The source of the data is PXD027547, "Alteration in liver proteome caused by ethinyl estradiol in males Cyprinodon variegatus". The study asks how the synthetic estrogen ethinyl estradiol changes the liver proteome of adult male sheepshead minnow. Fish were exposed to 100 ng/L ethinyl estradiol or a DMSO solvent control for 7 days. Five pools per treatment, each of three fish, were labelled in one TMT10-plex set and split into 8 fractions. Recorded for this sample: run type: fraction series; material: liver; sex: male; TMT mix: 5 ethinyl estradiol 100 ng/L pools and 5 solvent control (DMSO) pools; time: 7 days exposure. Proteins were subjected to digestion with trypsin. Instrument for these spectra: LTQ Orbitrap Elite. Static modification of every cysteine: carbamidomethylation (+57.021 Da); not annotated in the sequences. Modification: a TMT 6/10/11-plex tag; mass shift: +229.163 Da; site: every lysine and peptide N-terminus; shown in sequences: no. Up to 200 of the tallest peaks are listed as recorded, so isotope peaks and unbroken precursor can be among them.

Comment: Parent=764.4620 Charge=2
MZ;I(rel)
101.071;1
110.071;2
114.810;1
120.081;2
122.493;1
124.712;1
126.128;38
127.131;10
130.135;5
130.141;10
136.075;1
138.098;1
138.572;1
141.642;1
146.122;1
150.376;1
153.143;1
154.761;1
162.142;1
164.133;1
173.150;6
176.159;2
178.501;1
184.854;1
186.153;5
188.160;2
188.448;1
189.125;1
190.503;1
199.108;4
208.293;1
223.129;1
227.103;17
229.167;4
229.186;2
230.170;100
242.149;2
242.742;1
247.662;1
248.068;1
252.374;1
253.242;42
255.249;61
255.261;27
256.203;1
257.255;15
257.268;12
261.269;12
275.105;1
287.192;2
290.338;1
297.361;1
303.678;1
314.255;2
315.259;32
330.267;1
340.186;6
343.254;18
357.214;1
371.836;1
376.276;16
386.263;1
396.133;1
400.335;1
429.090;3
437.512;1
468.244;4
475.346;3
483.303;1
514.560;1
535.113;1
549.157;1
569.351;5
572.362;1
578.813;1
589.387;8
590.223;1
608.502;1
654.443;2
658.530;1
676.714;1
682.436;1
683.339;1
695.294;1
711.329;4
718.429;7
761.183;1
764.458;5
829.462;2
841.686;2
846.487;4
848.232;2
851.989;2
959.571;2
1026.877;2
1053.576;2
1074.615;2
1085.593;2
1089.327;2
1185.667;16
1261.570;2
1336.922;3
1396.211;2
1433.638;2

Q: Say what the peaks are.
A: imm(Q) = 101.071; tag reporter = 126.128; tag reporter = 127.131; tag reporter = 130.135; tag reporter = 130.141; intact tag = 230.170; a1 = 315.259; int(PEI) = 340.186; b1 = 343.254; y1 = 376.276; int(PEIQ) = 468.244; y2 = 475.346; b3 = 569.351; y3-17 = 572.362; y3 = 589.387; a4 = 654.443; b4 = 682.436; int(PEIQEN) = 711.329; y4 = 718.429; prec^2 = 764.458; y5-17 = 829.462; y5 = 846.487; y6 = 959.571; b7 = 1053.576; y8 = 1185.667

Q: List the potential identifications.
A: {"IPEIQENVK": "99%"}

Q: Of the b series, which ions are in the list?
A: b1, b3, b4 and b7.